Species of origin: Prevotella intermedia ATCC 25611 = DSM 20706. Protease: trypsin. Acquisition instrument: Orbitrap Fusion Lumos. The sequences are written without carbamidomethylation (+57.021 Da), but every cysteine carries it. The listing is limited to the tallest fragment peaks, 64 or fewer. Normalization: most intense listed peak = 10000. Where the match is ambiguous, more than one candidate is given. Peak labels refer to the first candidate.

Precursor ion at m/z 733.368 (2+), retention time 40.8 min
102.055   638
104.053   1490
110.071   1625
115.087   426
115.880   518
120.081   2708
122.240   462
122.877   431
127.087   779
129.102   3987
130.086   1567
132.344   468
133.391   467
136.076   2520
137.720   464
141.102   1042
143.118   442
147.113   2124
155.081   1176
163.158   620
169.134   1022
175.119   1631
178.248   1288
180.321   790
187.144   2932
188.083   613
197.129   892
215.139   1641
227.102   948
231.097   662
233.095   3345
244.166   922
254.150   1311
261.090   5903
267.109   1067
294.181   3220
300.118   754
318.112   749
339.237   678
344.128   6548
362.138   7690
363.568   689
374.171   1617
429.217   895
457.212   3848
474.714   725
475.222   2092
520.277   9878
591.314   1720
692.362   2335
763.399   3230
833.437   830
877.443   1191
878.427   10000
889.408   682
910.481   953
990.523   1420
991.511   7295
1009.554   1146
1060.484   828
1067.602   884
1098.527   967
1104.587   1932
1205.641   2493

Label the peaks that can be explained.
immonium E = 102.055, immonium M = 104.053, immonium F = 120.081, y1-H2O = 129.102, y1-NH3 = 130.086, y1 = 147.113, int TI-CO = 187.144, int TI-H2O = 197.129, int TI = 215.139, int PE = 227.102, int ET = 231.097, a2 = 233.095, b2 = 261.090, y2 = 294.181, b3-H2O = 344.128, b3 = 362.138, int PEF = 374.171, b4-H2O = 457.212, b4 = 475.222, y4 = 520.277, y5 = 591.314, y6 = 692.362, y7 = 763.399, y8 = 878.427, y9 = 991.511, y10 = 1104.587, y11 = 1205.641

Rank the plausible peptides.
  METIIN[+0.9840]ATAPEFK: 99%

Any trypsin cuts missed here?
Zero missed sites.

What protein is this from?
Alkyl hydroperoxide reductase C (ahpC, A0A0H5B3W0), residues 1 to 13.